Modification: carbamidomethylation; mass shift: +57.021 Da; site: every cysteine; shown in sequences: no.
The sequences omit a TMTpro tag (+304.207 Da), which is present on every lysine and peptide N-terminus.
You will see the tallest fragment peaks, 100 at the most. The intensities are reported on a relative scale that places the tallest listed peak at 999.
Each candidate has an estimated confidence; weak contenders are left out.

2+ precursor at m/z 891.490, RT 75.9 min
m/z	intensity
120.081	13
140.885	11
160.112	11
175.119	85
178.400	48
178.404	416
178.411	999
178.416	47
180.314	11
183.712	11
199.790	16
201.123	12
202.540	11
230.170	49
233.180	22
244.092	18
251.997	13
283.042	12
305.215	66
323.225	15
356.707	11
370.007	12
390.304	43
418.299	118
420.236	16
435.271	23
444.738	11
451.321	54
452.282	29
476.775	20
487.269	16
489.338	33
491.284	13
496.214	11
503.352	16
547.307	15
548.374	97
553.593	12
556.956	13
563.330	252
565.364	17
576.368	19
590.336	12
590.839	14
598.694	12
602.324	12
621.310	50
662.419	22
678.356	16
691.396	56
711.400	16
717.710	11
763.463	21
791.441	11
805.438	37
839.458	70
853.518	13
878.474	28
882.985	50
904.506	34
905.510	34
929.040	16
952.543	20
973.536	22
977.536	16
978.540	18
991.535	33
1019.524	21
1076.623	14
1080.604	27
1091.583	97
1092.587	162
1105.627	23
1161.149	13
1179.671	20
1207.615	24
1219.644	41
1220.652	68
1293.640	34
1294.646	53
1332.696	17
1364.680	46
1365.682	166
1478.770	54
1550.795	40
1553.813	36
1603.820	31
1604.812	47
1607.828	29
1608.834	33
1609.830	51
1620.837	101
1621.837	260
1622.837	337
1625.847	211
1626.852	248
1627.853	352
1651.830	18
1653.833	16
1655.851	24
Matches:
1. LASDNVSIDQFLR | 99%
Formula: C72[13C]7H129N19[15N]2O25
Calculated monoisotopic mass: 1780.9644 Da
Share of listed intensity explained: 22%
Bonds covered: 11 of 12
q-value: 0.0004
Protein match: Zinc finger protein 280D (ZNF280D, Q6N043)
Protein positions: 886-898
Residues the ladder does not order: F11-L12
Marked peaks: 563.330 [y4]; 418.299 [b1]; 548.374 [a3]; 1091.583 [y9]; 175.119 [y1]; 305.215 [tag ion]; 691.396 [b4]; 1294.646 [y11 isotope]; 1364.680 [y12]; 390.304 [a1]; 1219.644 [b9]; 805.438 [b5]; 905.510 [b6 isotope]; 904.506 [b6]; 1293.640 [y11]; 991.535 [b7]; 489.338 [b2]; 878.474 [y7]; 435.271 [y3]; 973.536 [b7-H2O]; 576.368 [b3]; 978.540 [y8 isotope]; 977.536 [y8]; 678.356 [y5]; 120.081 [imm. F]; 791.441 [y6]

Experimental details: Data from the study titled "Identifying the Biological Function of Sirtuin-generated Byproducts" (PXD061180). Sample origin: Homo sapiens. Sample conditions: strain: HCT116; material: cell lysate; extract: soluble fraction after 48-58 °C heat gradient; multiplexed treatments: water control, O-acetyl-ADP-ribose, ADP-ribose, nicotinamide, NAD, AMP (1 mM each). Enzyme used for proteolysis: trypsin. Instrument = Orbitrap Fusion Lumos; fragmentation = HCD.